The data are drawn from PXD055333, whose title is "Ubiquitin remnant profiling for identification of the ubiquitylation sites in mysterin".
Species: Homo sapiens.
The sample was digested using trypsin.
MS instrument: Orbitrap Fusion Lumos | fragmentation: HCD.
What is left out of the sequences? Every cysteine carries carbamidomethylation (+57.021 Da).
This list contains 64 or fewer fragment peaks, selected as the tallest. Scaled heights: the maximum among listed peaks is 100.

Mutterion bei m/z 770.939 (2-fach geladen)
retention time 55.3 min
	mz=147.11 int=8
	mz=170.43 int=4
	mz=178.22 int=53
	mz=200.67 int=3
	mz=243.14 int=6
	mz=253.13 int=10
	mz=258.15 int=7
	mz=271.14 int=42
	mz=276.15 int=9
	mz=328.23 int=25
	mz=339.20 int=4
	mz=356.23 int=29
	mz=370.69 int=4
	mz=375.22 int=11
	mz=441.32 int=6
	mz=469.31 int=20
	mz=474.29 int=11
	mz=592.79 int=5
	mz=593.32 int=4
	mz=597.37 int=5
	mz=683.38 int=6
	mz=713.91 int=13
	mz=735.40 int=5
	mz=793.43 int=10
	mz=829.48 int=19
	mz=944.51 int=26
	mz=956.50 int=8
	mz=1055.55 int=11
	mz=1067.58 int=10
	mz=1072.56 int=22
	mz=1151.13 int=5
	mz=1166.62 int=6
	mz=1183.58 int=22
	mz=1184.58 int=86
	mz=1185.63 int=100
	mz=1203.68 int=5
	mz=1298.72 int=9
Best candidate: K[GG]ILQDGGLQVVEK (confidence 99%)
Elemental formula: C67H117N19O22 | Bonds covered: 9 of 12 | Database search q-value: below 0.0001 | Species: Homo sapiens | Residues the ladder does not order: G6-Q9
Matched peaks: 147.11 = y1, 258.15 = y2-H2O, 276.15 = y2, 328.23 = a2, 339.20 = b2-NH3, 356.23 = b2, 375.22 = y3, 441.32 = a3, 469.31 = b3, 474.29 = y4, 597.37 = b4, 829.48 = y8, 944.51 = y9, 1055.55 = y10-NH3, 1067.58 = b9, 1072.56 = y10, 1298.72 = y12